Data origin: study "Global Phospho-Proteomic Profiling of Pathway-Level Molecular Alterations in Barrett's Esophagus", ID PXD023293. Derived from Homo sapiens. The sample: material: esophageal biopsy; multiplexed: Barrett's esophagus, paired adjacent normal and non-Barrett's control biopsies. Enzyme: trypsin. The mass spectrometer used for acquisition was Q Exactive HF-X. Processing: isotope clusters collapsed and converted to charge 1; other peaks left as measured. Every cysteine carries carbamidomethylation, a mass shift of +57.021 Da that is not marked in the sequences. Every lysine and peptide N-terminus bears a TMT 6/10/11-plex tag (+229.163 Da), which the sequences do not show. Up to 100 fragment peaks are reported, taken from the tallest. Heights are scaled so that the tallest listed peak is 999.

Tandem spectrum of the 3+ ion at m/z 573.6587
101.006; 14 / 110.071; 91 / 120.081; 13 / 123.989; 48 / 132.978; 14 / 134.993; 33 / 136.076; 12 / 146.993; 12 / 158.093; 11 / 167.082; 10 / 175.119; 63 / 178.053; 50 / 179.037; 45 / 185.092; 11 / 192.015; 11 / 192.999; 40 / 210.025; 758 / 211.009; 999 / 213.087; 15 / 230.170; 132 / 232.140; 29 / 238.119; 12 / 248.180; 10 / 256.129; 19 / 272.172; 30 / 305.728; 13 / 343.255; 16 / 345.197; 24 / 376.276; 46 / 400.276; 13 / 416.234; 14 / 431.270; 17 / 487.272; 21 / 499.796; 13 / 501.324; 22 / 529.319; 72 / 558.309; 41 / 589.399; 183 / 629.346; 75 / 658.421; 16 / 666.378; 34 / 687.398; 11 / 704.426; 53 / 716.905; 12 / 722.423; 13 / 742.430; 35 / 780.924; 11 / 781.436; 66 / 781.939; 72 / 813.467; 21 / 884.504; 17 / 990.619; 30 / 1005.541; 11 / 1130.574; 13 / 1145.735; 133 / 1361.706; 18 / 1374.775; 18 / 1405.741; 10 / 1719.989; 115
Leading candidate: DAAAALAAMN(deam)GRK (prob. 99%)
Mods: deamidation on N10
Molecular formula: C67[13C]8H129N19[15N]2O22S
Precursor error: -0.5 ppm
Explained intensity: 19%
Bond coverage: 11 of 12
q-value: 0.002
Taxon: Homo sapiens
Measured neutral mass: 1717.954 Da
Peak annotations: y1 376.276, y3 589.399, y4 704.426, y12 1374.775, b1 345.197, b2 416.234, b3 487.272, b4 558.309, b5 629.346, b6 742.430, b7 813.467, b8 884.504, b10 1130.574, y4-17 687.398, intact tag 230.170